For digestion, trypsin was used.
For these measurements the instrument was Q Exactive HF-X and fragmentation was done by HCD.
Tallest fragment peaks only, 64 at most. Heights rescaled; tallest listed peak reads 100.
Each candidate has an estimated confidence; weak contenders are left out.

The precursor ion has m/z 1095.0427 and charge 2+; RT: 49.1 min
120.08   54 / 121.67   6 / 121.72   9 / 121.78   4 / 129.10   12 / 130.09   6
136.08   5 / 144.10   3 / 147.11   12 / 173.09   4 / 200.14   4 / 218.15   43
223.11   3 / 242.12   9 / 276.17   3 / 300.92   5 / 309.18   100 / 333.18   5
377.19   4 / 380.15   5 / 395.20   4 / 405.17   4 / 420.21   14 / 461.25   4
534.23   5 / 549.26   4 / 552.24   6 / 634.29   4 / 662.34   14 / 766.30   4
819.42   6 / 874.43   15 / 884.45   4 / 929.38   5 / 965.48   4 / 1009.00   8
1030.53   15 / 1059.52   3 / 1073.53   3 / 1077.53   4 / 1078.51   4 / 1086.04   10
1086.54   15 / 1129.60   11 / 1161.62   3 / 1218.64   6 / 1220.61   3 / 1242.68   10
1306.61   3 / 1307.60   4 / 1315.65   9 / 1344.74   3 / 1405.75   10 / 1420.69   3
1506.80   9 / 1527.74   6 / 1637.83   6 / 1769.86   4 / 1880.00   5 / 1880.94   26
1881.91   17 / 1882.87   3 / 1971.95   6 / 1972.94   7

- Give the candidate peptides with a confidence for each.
  ATSYEMTYIVRPDLESDAK
Posterior probability: 0.99

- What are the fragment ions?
  218.15 y2+; 1030.53 y9+; 874.43 y8+; 1086.54 precursor-H2O++ M+1; 420.21 y4+; 662.34 y6+; 129.10 y1-H2O+; 147.11 y1+; 1129.60 y10+; 1405.75 y12+; 1242.68 y11+; 1086.04 precursor-H2O++; 1506.80 y13+; 242.12 b3-H2O+; 1315.65 b11+; 1009.00 y17++; 1527.74 b13+; 1637.83 y14+; 552.24 b5+; 819.42 y14++; 130.09 y1-NH3+; 333.18 y3+; 929.38 b8-H2O+; 136.08 Imm-Y; 380.15 int. SYE; 965.48 y16++; 549.26 y5+; 1769.86 b15+; 200.14 y2-H2O+; 173.09 b2+; 1059.52 y18++

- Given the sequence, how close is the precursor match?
  The calculated value is m/z 1095.0252, and the resulting error is +16.0 ppm.

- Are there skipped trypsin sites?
  Missed cleavages: none.

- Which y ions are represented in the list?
  y1, y2, y3, y4, y5, y6, y8, y9, y10, y11, y12, y13, y14, y16, y17 and y18.